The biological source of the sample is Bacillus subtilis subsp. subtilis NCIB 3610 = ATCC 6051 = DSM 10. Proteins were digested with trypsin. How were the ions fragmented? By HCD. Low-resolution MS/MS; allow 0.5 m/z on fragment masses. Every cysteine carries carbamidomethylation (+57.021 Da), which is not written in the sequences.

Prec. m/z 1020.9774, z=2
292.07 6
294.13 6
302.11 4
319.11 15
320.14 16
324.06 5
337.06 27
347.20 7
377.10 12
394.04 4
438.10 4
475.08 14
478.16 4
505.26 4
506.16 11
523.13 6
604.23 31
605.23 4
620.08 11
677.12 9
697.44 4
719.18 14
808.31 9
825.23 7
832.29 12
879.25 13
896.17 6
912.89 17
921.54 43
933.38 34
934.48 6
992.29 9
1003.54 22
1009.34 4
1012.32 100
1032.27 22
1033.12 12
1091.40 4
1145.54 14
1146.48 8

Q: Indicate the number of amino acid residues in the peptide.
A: It has 19 residues.

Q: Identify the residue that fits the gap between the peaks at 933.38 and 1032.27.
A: Gap of 98.89 observed, consistent with residue mass 99.07 for valine (V).

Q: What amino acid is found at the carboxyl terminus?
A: R, that is, arginine.

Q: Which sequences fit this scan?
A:
* QAHGENGMAIVTLDEQGDR [confident]

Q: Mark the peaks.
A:
319.11  b(3)-H2O
320.14  b(3)-NH3
337.06  b(3)
347.20  y(3)
377.10  b(4)-NH3
394.04  b(4)
475.08  y(4)
506.16  b(5)-NH3
523.13  b(5)
604.23  y(5)
605.23  y(5) isotope
620.08  b(6)-NH3
677.12  b(7)-NH3
719.18  y(6)
808.31  b(8)-NH3
825.23  b(8)
832.29  y(7)
879.25  b(9)-NH3
896.17  b(9)
921.54  y(17) 2+
933.38  y(8)
934.48  y(8) isotope
992.29  b(10)-NH3
1009.34  b(10)
1012.32  precursor-H2O 2+
1032.27  y(9)
1033.12  y(9) isotope
1091.40  b(11)-NH3
1145.54  y(10)
1146.48  y(10) isotope